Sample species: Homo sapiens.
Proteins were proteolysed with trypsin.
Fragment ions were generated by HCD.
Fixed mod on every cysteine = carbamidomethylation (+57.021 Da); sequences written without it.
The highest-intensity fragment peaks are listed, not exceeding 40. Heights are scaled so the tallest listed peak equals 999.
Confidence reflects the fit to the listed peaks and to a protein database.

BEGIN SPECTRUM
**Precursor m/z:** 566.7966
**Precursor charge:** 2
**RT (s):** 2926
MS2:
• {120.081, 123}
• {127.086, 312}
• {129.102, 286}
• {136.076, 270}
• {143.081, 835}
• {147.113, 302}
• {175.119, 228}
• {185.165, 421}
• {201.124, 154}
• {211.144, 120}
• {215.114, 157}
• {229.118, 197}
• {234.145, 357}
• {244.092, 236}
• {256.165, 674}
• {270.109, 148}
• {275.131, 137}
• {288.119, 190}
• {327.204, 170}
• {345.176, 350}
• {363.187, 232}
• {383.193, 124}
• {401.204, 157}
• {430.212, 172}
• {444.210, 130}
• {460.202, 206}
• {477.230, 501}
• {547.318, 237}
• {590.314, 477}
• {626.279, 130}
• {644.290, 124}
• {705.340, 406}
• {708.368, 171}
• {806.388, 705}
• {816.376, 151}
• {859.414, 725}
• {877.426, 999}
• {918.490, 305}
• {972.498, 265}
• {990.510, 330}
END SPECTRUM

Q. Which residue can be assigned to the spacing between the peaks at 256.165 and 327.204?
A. The distance between the peaks is 71.039, which fits the residue mass of alanine (A), 71.037.

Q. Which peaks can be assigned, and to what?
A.
147.113: y1
234.145: y2
363.187: y3
477.230: y4
590.314: y5
705.340: y6
806.388: y7
877.426: y8
990.510: y9
143.081: b1
256.165: b2
327.204: b3
129.102: y1-H2O
345.176: y3-H2O
460.202: y4-NH3
859.414: y8-H2O
430.212: y8-H2O²⁺
972.498: y9-H2O
201.124: int DI-CO
229.118: int DI
244.092: int NE
270.109: int ATD-H2O
288.119: int ATD
401.204: int IATD
444.210: int TDIN

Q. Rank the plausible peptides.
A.
  (carb)-VIATDINESK, 99%

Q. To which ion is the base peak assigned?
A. The identity of the m/z 877.426 peak is y8: the last 8 residues (ATDINESK), charge 1+.

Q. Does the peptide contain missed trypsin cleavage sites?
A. No.